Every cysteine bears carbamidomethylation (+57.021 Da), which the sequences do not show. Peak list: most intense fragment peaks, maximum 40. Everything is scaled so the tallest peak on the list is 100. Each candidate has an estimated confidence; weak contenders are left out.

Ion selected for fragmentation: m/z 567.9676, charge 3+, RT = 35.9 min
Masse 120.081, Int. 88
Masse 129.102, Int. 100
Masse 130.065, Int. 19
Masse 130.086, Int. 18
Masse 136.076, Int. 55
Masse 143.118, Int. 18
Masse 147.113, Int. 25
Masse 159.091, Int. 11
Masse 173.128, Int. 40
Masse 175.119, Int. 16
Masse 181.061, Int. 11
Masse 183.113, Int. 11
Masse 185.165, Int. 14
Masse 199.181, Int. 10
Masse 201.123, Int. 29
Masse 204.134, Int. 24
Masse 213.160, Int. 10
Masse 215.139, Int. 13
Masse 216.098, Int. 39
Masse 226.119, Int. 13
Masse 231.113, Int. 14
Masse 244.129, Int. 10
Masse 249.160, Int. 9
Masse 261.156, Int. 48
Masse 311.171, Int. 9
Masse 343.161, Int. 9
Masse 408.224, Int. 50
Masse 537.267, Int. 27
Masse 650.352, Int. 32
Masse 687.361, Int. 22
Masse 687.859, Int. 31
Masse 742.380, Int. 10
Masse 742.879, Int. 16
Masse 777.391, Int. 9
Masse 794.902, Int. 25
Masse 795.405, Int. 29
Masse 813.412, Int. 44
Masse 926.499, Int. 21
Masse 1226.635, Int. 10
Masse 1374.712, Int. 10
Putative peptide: ISQFGDKLYLEFGGK 0.99
Mass error: +2.1 ppm
Backbone bonds with an ion: 12 of 14
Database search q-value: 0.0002
Precursor neutral mass: 1700.881 Da
Labelled peaks: 120.08 -> immonium F; 129.10 -> y1-H2O+; 130.09 -> y1-NH3+; 136.08 -> immonium Y; 147.11 -> y1+; 173.13 -> a2+; 183.11 -> b2-H2O+; 201.12 -> b2+; 204.13 -> y2+; 216.10 -> int SQ; 244.13 -> y3-NH3+; 261.16 -> y3+; 311.17 -> b3-H2O+; 408.22 -> y4+; 537.27 -> y5+; 650.35 -> y6+; 687.36 -> y12++; 687.86 -> y12++ isotope; 742.38 -> y13-H2O++; 742.88 -> y13-NH3++; 794.90 -> y14++; 795.41 -> y7-H2O+; 813.41 -> y7+; 926.50 -> y8+; 1226.64 -> y11+

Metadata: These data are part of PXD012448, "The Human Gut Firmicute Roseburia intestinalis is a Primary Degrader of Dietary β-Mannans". The sample originates from Roseburia intestinalis L1-82. Conditions of this sample: strain: L1-82; genome: PRJNA30005; medium: YCFA with 0.5% acetylated galactoglucomannan; time: mid-exponential phase. Digestion was done with trypsin. For these measurements the instrument was Q Exactive and fragmentation was done by HCD.